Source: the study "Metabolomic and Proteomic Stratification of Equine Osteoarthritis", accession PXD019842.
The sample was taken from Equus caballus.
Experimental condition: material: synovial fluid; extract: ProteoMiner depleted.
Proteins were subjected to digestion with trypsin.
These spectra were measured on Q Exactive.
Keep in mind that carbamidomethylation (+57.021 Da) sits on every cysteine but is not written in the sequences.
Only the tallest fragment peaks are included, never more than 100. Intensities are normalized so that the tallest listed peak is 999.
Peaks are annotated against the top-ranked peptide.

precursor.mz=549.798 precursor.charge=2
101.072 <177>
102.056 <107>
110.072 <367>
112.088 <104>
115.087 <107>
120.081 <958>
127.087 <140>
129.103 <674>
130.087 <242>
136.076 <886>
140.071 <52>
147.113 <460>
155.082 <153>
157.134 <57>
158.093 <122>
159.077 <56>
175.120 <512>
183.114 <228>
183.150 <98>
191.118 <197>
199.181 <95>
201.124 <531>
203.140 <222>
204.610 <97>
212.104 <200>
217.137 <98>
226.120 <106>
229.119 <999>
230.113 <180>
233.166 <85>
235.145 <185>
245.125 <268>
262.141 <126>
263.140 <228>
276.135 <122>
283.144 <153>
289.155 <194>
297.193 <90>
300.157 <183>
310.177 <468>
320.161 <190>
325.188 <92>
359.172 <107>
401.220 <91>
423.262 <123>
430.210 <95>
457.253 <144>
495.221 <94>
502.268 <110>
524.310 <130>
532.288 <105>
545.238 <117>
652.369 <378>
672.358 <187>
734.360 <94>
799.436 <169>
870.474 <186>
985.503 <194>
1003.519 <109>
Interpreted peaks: 229.119 = b2, 120.081 = imm. F, 136.076 = imm. Y, 129.103 = y1-H2O, 201.124 = a2, 310.177 = y2, 147.113 = y1, 652.369 = y6, 130.087 = y1-NH3, 212.104 = int. GAT-H2O, 985.503 = y9, 870.474 = y8, 300.157 = b3, 230.113 = int. GAT, 799.436 = y7, 524.310 = y4, 423.262 = y3, 276.135 = int. AFG
Sequence: IDAFGATIYK [almost certain]
Calculated monoisotopic mass: 1097.5757 Da; Explained intensity: 54%; Bond coverage: 8 of 9; From protein: Apolipoprotein B (APOB, A0A3Q2HRX3); Protein positions: 2328-2337; Organism: Equus caballus; Measured neutral mass: 1097.581 Da; Residues whose order the peaks leave open: G5-A6